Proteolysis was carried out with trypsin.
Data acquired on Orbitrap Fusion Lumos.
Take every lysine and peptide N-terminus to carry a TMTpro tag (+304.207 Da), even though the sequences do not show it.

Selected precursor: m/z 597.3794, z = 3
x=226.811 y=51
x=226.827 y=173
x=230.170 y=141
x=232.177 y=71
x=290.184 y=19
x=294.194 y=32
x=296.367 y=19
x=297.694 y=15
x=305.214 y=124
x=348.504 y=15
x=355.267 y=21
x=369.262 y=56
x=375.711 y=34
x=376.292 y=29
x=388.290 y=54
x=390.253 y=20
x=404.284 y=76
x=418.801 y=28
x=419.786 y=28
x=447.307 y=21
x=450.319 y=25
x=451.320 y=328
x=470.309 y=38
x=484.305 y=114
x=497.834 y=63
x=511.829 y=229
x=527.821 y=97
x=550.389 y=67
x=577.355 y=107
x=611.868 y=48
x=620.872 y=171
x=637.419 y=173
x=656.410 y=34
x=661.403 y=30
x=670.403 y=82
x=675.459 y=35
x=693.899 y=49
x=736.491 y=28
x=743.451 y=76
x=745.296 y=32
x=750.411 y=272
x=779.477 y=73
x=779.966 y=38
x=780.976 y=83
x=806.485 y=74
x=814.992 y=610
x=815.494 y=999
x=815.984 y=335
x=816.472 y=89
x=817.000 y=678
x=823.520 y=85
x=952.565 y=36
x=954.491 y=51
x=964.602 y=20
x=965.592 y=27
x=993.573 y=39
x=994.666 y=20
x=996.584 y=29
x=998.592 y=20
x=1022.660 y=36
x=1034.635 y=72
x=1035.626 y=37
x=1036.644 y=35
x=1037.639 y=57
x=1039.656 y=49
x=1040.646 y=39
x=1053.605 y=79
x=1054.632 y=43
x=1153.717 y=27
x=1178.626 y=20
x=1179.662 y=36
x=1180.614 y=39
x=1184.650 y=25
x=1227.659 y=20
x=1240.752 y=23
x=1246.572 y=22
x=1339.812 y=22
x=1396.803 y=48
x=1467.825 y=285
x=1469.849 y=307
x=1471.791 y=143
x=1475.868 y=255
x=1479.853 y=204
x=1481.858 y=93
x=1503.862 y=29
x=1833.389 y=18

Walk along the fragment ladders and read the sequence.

A precursor at m/z 597.3794 with charge 3+ means a neutral mass of 1789.116 Da.

Here is the y series, read from the C-terminus and starting from water plus a proton (19.018):
y1 451.320: +432.302 = K(+304.21)
y2 550.389: +99.069 = V
y3 637.419: +87.030 = S
y4 736.491: +99.072 = V
y5 823.520: +87.029 = S
y6 952.565: +129.045 = E
y7 1053.605: +101.040 = T
What remains between the final y ion and the whole peptide (MH+)? 736.52 = K(+304.21) with the terminal +304.21

b ladder, starting at 1.007 for a proton, read from the N-terminus:
b? 1054.632: +1053.625 = unidentified residues
b? 1153.717: +99.085 = V
b? 1240.752: +87.035 = S
b? 1339.812: +99.060 = V
From the final b ion to the whole peptide (MH+ minus water): 432.30 = K(+304.21)

The peptide in the match is KTESVSVK, at 1789.113 Da by calculation.

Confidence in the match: very strong
Ion assignments:
y1: 451.320
y2: 550.389
y3: 637.419
y4: 736.491
y5: 823.520
y6: 952.565
y7: 1053.605
b1^2+: 369.262
b2^2+: 419.786
b3^2+: 484.305
b4: 1054.632
b4^2+: 527.821
b5: 1153.717
b5^2+: 577.355
b6: 1240.752
b6^2+: 620.872
b7: 1339.812
b7^2+: 670.403
y5-NH3: 806.485
b4-H2O: 1036.644
b6-H2O^2+: 611.868
b7-H2O^2+: 661.403
whole tag: 305.214